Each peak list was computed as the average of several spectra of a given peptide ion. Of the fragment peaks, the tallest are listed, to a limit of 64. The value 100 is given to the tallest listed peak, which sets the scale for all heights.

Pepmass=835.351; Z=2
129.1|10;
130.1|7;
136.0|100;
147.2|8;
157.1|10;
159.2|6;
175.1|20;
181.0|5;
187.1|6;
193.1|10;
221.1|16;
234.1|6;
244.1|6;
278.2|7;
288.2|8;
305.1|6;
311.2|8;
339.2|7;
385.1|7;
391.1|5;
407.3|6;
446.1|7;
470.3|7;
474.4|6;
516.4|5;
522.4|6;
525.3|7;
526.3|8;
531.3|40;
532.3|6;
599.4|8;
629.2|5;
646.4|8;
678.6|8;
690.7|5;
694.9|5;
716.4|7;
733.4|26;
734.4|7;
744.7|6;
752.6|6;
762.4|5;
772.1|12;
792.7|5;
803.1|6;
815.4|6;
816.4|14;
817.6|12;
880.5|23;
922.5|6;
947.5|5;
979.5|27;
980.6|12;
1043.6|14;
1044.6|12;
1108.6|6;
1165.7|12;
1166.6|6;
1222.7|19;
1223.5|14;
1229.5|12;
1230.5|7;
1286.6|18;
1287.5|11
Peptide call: YGYGGEYM(ox)SDGWLR
Posterior probability: 99%
Close rivals: none in contention
Modifications: oxidation on M8
Elemental formula: C75H100N18O24S
Calculated monoisotopic mass: 1668.6879 Da
Backbone bonds with an ion: 11 of 13
Annotation:
ion	m/z
y1	175.1
y2	288.2
y3	474.4
y4	531.3
y5	646.4
y6	733.4
y7	880.5
y8	1043.6
y8++	522.4
y10	1229.5
y11	1286.6
b2	221.1
y1-H2O	157.1
a2	193.1
a5	470.3
a6	599.4
a7	762.4
imm W	159.2
y4 M+1	532.3
y6 M+1	734.4
y8 M+1	1044.6
y10 M+1	1230.5
y11 M+1	1287.5

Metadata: This one is from Zea mays. Tandem mass spectra were obtained by HCD. Expect fragment mass errors of up to 0.5 m/z.